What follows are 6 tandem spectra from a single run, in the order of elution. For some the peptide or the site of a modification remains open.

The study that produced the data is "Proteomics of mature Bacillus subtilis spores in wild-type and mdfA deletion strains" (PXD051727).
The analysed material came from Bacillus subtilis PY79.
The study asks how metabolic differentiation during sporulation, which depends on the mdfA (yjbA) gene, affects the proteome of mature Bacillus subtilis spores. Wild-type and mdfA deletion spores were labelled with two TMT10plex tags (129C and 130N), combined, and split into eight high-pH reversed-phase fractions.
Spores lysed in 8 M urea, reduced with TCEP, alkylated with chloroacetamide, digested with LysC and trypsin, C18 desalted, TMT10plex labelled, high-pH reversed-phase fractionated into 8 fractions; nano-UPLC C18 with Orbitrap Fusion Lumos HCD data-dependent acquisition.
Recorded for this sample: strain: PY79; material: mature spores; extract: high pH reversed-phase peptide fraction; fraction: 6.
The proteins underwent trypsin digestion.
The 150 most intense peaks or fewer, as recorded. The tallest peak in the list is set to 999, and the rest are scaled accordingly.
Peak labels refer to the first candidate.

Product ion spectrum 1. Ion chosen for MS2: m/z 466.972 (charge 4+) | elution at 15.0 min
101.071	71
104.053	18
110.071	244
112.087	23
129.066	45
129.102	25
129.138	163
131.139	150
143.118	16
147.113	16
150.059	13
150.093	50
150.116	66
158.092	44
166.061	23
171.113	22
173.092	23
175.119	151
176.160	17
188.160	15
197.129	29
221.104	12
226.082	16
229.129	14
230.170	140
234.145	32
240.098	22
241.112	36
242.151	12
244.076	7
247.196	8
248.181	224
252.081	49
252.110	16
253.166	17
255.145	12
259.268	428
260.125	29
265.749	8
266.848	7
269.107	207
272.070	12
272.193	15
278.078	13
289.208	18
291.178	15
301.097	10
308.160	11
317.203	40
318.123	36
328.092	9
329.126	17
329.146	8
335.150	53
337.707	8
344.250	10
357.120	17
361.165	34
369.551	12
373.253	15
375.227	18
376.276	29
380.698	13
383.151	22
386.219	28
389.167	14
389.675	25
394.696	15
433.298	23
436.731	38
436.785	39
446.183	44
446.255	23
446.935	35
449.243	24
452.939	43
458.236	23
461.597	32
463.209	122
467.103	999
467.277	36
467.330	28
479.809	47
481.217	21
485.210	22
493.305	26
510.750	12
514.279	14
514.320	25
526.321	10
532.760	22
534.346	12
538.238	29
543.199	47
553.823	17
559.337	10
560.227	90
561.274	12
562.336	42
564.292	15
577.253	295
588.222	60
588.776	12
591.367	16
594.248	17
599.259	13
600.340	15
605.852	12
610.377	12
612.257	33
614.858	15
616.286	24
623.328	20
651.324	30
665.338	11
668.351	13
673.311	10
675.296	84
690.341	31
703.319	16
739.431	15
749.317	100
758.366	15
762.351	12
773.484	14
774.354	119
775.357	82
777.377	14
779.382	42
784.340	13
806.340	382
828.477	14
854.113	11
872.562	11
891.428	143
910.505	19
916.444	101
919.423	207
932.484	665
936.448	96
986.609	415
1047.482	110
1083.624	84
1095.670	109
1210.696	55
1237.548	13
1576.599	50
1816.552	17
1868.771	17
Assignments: 175.119 = y1 | 335.150 = y2 | 463.209 = y3 | 577.253 = y4 | 690.341 = y5 | 269.107 = b2 | 383.151 = b3 | 612.257 = b5 | 749.317 = b6 | 806.340 = b7 | 919.423 = b8 | 1047.482 = b9 | 158.092 = y1-NH3 | 318.123 = y2-NH3 | 446.183 = y3-NH3 | 560.227 = y4-NH3 | 673.311 = y5-NH3 | 594.248 = b5-H2O | 241.112 = a2 | 891.428 = a8 | 481.217 = internal-HNTQ | 101.071 = imm Q | 104.053 = imm M | 110.071 = imm H | 112.087 = imm R-NH3 | 129.138 = reporter ion | 131.139 = reporter ion
Ranking:
1) MHNTQHGLQQLNQC(+57.02)R: 0.99
Theoretical neutral mass: 1863.8581 Da | Share of listed intensity explained: 32% | Bonds covered: 12 of 14 | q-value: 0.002 | Protein match: Uncharacterized protein YxeD (yxeD, P54943) | Species: Bacillus subtilis | Order not fixed by the main ion series: M1-H2, T4-Q5

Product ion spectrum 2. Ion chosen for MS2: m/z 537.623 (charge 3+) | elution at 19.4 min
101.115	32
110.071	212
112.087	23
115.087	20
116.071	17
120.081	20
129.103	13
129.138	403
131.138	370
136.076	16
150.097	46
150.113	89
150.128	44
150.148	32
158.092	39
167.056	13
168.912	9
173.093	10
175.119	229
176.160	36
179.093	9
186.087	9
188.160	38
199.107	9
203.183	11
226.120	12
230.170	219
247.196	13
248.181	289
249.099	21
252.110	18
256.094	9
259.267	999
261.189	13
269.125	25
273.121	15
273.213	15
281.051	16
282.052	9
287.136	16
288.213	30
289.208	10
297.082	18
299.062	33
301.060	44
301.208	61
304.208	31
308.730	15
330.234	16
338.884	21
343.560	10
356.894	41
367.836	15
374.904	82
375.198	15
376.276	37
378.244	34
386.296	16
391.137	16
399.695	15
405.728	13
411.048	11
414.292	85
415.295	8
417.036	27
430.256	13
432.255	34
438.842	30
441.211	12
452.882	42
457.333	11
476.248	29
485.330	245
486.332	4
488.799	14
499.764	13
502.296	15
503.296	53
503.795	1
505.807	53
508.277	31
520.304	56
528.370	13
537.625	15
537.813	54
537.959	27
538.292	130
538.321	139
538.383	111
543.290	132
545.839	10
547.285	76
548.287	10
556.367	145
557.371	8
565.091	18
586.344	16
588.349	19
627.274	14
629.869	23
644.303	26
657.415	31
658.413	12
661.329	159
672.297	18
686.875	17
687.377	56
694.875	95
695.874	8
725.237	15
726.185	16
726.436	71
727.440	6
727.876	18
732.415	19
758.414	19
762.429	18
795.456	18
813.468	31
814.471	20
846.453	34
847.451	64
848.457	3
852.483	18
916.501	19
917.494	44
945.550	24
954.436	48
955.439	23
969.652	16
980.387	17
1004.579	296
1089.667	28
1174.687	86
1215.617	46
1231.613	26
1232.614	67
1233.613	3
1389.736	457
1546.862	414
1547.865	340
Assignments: 175.119 = y1 | 375.198 = y3 | 476.248 = y4 | 547.285 = y5 | 661.329 = y6 | 399.695 = y7++ | 954.436 = y9 | 301.208 = b1 | 414.292 = b2 | 485.330 = b3 | 556.367 = b4 | 657.415 = b5 | 726.436 = b6 | 813.468 = b7 | 158.092 = y1-NH3 | 287.136 = y2-NH3 | 644.303 = y6-NH3 | 795.456 = b7-H2O | 273.213 = a1 | 386.296 = a2 | 457.333 = a3 | 528.370 = a4 | 537.625 = p+++ | 110.071 = imm H | 112.087 = imm R-NH3 | 230.170 = tag ion | 129.138 = reporter ion | 131.138 = reporter ion | 415.295 = b2 13C | 486.332 = b3 13C | 537.959 = p+++ 13C | 548.287 = y5 13C | 557.371 = b4 13C | 658.413 = b5 13C | 727.440 = b6 13C | 814.471 = b7 13C | 955.439 = y9 13C
Ranking:
1) (+229.16)-ALAATS(-18.01)SHNATAER: 0.55
2) (+229.16)-ALAATSS(-18.01)HNATAER: 0.35
Localization is not certain.
Protein match: Stage V sporulation protein AD (spoVAD, P40869) | Species: Bacillus subtilis

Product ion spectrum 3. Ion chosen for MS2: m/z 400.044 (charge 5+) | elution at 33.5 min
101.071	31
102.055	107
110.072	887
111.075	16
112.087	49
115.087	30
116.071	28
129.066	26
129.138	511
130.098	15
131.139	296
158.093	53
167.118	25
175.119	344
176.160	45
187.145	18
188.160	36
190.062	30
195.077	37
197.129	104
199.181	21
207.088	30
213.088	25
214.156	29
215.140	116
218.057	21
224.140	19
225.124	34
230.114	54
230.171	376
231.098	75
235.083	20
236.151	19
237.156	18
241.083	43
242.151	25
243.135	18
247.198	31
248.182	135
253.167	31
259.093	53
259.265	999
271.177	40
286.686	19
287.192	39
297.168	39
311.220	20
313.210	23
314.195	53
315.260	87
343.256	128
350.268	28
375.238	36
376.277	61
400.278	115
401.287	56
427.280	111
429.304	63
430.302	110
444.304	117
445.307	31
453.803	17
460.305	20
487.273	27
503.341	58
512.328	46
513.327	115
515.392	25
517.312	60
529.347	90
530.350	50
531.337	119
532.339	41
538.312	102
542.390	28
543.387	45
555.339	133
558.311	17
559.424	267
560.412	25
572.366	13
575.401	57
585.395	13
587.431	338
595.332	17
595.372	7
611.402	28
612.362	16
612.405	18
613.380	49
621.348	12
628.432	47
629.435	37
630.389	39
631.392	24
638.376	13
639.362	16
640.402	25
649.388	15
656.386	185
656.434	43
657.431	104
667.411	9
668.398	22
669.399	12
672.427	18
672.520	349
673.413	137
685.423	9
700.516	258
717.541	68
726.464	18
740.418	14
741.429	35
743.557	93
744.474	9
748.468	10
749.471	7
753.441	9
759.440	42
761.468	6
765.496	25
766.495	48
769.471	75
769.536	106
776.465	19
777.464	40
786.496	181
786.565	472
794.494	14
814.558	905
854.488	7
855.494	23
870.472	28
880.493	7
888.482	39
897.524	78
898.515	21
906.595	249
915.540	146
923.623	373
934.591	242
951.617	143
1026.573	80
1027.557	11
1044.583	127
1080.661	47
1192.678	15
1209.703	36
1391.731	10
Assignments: 175.119 = y1 | 444.304 = y3 | 572.366 = y4 | 286.686 = y4++ | 673.413 = y5 | 786.496 = y6 | 915.540 = y7 | 1044.583 = y8 | 587.431 = b1 | 700.516 = b2 | 814.558 = b3 | 951.617 = b4 | 1080.661 = b5 | 1209.703 = b6 | 158.093 = y1-NH3 | 313.210 = y2-H2O | 314.195 = y2-NH3 | 427.280 = y3-NH3 | 555.339 = y4-NH3 | 656.386 = y5-NH3 | 769.471 = y6-NH3 | 897.524 = y7-H2O | 898.515 = y7-NH3 | 1026.573 = y8-H2O | 1027.557 = y8-NH3 | 934.591 = b4-NH3 | 1192.678 = b6-NH3 | 672.520 = a2 | 786.565 = a3 | 923.623 = a4 | 187.145 = internal-LT-CO | 197.129 = internal-LT-H2O | 214.156 = internal-QL-CO | 215.140 = internal-LT | 225.124 = internal-EL-H2O | 230.114 = internal-TQ | 231.098 = internal-EE-CO | 241.083 = internal-EE-H2O | 242.151 = internal-QL | 243.135 = internal-EL | 259.093 = internal-EE | 101.071 = imm Q | 102.055 = imm E | 110.072 = imm H | 112.087 = imm R-NH3 | 230.171 = tag ion | 129.138 = reporter ion | 131.139 = reporter ion | 111.075 = imm H 13C | 445.307 = y3 13C
Ranking:
1) (+229.16)-K(+229.16)LNHEELTQLRR as its M+1 isotope: 0.99
Theoretical neutral mass: 1994.1791 Da | Share of listed intensity explained: 61% | Bonds covered: 10 of 11 | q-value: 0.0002 | Protein match: Putative phosphatase YhcW (yhcW, P54607) | Species: Bacillus subtilis | Order not fixed by the main ion series: L10-R11

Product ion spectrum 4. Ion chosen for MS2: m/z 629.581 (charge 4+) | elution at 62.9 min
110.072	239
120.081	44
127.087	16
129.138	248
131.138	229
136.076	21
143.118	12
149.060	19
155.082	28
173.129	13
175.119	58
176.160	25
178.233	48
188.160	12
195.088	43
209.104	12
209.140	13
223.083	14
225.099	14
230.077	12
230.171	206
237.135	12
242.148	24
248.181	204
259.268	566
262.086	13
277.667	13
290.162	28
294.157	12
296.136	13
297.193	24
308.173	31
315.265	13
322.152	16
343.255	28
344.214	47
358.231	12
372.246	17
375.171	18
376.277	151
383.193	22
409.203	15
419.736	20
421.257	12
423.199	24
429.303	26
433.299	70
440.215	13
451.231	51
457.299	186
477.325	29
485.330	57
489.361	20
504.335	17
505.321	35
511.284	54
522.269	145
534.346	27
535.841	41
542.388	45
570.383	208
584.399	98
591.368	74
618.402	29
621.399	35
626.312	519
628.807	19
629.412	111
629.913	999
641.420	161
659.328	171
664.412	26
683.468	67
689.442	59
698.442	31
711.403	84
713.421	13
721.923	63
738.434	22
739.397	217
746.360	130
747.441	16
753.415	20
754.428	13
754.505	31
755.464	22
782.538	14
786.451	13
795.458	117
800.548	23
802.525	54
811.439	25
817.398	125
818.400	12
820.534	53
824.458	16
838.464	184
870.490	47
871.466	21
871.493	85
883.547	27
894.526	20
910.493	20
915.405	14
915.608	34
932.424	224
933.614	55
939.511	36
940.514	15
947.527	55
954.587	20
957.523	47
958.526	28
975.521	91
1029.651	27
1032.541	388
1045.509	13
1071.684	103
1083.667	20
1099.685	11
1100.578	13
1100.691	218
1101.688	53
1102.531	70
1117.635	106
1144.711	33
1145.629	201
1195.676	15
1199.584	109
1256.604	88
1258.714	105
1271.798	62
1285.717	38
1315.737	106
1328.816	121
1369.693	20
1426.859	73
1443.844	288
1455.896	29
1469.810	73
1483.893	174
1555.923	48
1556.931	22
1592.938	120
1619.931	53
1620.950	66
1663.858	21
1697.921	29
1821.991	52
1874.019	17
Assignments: 175.119 = y1 | 451.231 = y3 | 522.269 = y4 | 659.328 = y5 | 746.360 = y6 | 817.398 = y7 | 409.203 = y7++ | 932.424 = y8 | 1045.509 = y9 | 1102.531 = y10 | 1199.584 = y11 | 1256.604 = y12 | 1369.693 = y13 | 511.284 = b3 | 626.312 = b4 | 739.397 = b5 | 838.464 = b6 | 419.736 = b6++ | 975.521 = b7 | 1032.541 = b8 | 1145.629 = b9 | 1258.714 = b10 | 1315.737 = b11 | 1469.810 = b13 | 1697.921 = b15 | 915.405 = y8-NH3 | 711.403 = a5 | 947.527 = a7 | 1117.635 = a9 | 294.157 = internal-VHG | 296.136 = internal-ASH | 308.173 = internal-HGL | 383.193 = internal-PGID | 421.257 = internal-HGLI | 423.199 = internal-GHDI | 110.072 = imm H | 120.081 = imm F | 230.171 = tag ion | 129.138 = reporter ion | 131.138 = reporter ion | 818.400 = y7 13C
Ranking:
1) (+229.16)-SGHDIVHGLIGPGIDASHAFER as its M+1 isotope: 0.99
Theoretical neutral mass: 2513.2978 Da | Share of listed intensity explained: 41% | Bonds covered: 18 of 21 | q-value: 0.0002 | Protein match: Putative aminopeptidase YhfE (yhfE, O07603) | Species: Bacillus subtilis | Order not fixed by the main ion series: S1-H3, F20-E21

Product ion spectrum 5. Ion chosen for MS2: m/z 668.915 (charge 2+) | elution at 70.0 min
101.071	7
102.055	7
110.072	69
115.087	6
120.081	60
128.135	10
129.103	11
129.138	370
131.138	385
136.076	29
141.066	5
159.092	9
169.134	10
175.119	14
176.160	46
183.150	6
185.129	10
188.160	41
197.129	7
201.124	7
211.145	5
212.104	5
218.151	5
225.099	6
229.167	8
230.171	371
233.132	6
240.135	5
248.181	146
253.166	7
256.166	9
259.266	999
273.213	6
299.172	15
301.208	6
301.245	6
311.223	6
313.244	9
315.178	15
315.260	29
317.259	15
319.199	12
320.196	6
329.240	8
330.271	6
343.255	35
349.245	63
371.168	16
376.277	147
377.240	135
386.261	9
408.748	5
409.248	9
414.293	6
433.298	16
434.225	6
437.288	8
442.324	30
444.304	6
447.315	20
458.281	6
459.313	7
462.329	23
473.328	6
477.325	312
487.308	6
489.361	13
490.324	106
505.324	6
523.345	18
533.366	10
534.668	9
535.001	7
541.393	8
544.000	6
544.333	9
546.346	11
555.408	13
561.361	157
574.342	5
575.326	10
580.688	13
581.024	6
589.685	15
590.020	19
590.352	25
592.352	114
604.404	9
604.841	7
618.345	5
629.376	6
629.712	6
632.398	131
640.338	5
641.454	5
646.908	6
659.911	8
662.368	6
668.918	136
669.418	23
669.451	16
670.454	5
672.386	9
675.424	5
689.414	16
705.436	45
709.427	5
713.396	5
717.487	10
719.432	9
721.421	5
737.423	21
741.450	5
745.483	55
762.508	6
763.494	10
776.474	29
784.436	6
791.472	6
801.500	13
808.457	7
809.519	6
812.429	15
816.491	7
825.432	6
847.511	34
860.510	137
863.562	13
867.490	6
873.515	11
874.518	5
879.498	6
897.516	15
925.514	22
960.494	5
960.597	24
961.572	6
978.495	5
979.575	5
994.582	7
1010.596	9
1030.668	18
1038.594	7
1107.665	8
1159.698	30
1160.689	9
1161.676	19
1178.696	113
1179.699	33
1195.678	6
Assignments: 376.277 = y1 | 477.325 = y2 | 592.352 = y3 | 705.436 = y4 | 776.474 = y5 | 847.511 = y6 | 960.597 = y7 | 377.240 = b1 | 490.324 = b2 | 561.361 = b3 | 632.398 = b4 | 745.483 = b5 | 860.510 = b6 | 459.313 = y2-H2O | 574.342 = y3-H2O | 575.326 = y3-NH3 | 349.245 = a1 | 462.329 = a2 | 533.366 = a3 | 604.404 = a4 | 717.487 = a5 | 659.911 = p-H2O++ | 668.918 = p++ | 256.166 = internal-LAA | 120.081 = imm F | 230.171 = tag ion | 128.135 = reporter ion | 129.138 = reporter ion | 131.138 = reporter ion | 669.418 = p++ 13C
Ranking:
1) (+229.16)-FLAALN(+0.98)TK(+229.16): 0.99
Theoretical neutral mass: 1335.8168 Da | Share of listed intensity explained: 53% | Bonds covered: 7 of 7 | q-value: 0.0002 | Protein match: Probable anti-sigma-M factor YhdL (yhdL, O07581) | Species: Bacillus subtilis | Order not fixed by the main ion series: none

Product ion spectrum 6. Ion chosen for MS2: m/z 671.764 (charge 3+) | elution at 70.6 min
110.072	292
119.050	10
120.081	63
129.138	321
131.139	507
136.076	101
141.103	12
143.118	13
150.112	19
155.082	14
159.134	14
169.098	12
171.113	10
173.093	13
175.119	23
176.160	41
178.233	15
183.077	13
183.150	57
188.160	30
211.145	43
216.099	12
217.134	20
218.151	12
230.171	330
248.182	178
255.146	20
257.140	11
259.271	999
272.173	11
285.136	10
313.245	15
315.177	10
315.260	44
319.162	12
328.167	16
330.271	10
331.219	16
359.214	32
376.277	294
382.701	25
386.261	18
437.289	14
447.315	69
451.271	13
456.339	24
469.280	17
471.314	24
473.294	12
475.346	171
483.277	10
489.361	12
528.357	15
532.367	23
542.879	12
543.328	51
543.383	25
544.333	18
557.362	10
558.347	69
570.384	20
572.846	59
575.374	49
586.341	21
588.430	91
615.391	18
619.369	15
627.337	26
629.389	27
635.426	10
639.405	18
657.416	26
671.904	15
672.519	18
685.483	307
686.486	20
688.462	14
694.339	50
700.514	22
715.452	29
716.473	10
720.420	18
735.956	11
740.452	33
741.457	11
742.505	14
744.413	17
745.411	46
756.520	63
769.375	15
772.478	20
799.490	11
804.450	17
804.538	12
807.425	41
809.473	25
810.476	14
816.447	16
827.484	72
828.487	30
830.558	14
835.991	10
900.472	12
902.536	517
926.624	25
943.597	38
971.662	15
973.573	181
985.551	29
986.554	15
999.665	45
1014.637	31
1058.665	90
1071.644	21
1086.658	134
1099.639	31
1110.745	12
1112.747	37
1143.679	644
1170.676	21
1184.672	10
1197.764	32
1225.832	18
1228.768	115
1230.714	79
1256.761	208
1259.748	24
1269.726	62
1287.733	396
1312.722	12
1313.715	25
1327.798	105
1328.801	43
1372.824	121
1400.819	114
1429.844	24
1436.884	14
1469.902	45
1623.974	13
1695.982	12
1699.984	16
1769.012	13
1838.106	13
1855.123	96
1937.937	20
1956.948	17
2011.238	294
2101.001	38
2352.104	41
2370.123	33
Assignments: 376.277 = y1 | 475.346 = y2 | 588.430 = y3 | 685.483 = y4 | 756.520 = y5 | 926.624 = y7 | 1110.745 = y9 | 359.214 = b1 | 716.473 = b2 | 902.536 = b4 | 973.573 = b5 | 1086.658 = b6 | 1143.679 = b7 | 1256.761 = b8 | 1327.798 = b9 | 331.219 = a1 | 1058.665 = a6 | 1228.768 = a8 | 544.333 = internal-K(+229.16)AD | 230.171 = tag ion | 129.138 = reporter ion | 131.139 = reporter ion | 686.486 = y4 13C | 1328.801 = b9 13C
Ranking:
1) (+229.16)-EK(+229.16)ADALGLAPLVK(+229.16) as its M+1 isotope: 0.99
Theoretical neutral mass: 2011.2650 Da | Share of listed intensity explained: 44% | Bonds covered: 11 of 12 | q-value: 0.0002 | Protein match: 3-ketoacyl-CoA thiolase (fadA, O32177) | Species: Bacillus subtilis | Order not fixed by the main ion series: A3-D4